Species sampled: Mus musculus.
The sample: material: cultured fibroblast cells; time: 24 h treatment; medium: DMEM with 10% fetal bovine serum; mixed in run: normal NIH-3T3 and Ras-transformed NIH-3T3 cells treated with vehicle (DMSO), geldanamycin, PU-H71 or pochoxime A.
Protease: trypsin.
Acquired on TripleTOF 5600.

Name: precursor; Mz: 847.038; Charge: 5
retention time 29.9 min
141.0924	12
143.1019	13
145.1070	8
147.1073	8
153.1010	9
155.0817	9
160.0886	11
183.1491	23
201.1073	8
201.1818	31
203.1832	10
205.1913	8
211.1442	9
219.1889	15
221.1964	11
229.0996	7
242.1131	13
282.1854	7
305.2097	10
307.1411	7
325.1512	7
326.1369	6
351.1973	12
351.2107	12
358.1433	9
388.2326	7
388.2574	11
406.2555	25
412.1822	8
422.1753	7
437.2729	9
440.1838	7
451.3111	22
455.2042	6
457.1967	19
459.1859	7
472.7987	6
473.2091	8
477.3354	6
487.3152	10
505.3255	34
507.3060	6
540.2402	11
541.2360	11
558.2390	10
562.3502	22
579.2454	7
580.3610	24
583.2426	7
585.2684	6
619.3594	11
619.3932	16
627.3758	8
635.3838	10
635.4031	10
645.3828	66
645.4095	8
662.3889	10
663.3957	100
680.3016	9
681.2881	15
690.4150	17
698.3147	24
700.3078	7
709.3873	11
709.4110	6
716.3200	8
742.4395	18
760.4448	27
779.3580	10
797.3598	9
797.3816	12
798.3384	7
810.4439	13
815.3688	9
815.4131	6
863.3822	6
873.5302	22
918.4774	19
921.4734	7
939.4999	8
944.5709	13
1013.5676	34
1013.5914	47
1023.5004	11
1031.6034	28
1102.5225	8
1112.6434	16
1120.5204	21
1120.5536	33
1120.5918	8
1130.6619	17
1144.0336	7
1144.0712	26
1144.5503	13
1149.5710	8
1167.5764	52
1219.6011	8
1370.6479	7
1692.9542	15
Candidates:
  [iTRAQ8plex]-TVGTPIASVPGSTNTGTVPGSEK[iTRAQ8plex]DSDPMETEEK[iTRAQ8plex] (confident)
Molecular formula: C158[13C]21H296N45[15N]3O66S
Monoisotopic mass: 4230.1618 Da
Intensity explained: 51%
Bonds covered: 17 of 32
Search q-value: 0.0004
Source protein: 26S proteasome non-ATPase regulatory subunit 1 (Psmd1, Q3TXS7)
Order taken from the database: P10-V18, P19-S21, E22-D26, P27-M28
Peak assignments:
- 155.0817: int PG
- 183.1491: int PI-CO
- 211.1442: int PI
- 229.0996: int PM
- 242.1131: int PGS
- 305.2097: intact tag
- 358.1433: int PME
- 406.2555: b1
- 451.3111: y1
- 459.1859: int PMET
- 477.3354: a2
- 487.3152: b2-H2O
- 505.3255: b2
- 562.3502: b3
- 580.3610: y2
- 635.4031: a4
- 645.3828: b4-H2O
- 663.3957: b4
- 709.4110: y3
- 742.4395: b5-H2O
- 760.4448: b5
- 810.4439: y4
- 873.5302: b6
- 918.4774: int PGSEK[iTRAQ8plex]D
- 921.4734: y5-H2O
- 939.4999: y5
- 944.5709: b7
- 1013.5914: b8-H2O
- 1023.5004: y12++
- 1031.6034: b8
- 1112.6434: b9-H2O
- 1130.6619: b9
- 1144.0712: y15++
- 1149.5710: y7-H2O
- 1167.5764: y7